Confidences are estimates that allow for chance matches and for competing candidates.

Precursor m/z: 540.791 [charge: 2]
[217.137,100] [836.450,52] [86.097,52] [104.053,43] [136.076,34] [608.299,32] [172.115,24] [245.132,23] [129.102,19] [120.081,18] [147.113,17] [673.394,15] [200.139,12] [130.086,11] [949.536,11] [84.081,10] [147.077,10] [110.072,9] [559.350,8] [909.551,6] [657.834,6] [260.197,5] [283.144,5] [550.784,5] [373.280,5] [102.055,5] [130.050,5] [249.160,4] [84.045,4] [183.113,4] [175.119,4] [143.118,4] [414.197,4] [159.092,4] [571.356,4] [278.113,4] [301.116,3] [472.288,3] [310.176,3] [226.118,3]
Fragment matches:
| m/z | ion |
|---|---|
| 147.113 | y1 |
| 260.197 | y2 |
| 373.280 | y3 |
| 559.350 | y5 |
| 673.394 | y6 |
| 836.450 | y7 |
| 949.536 | y8 |
| 245.132 | b2 |
| 129.102 | y1-H2O |
| 130.086 | y1-NH3 |
| 217.137 | a2 |
| 278.113 | YN internal |
| 301.116 | NGE internal |
| 414.197 | NGEL internal |
| 84.045 | immonium E-H2O |
| 84.081 | immonium K-NH3 |
| 86.097 | immonium L/I |
| 102.055 | immonium E |
| 104.053 | immonium M |
| 136.076 | immonium Y |
Potential peptides:
1. MLYNGELLK (prob. 99%)
PTMs: none
Chemical formula: C49H81N11O14S
Backbone bonds with an ion: 7 of 8
Source protein: Acid phosphatase (NEMVEDRAFT_v1g239170, A7RLP2)
Position in protein: 401-409
Measured neutral mass: 1079.567 Da

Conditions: The sample is from Nematostella vectensis. The proteins underwent trypsin digestion. The experiment used Q Exactive as its mass spectrometer. Fragments with a clear isotope pattern were recalculated as singly charged ions.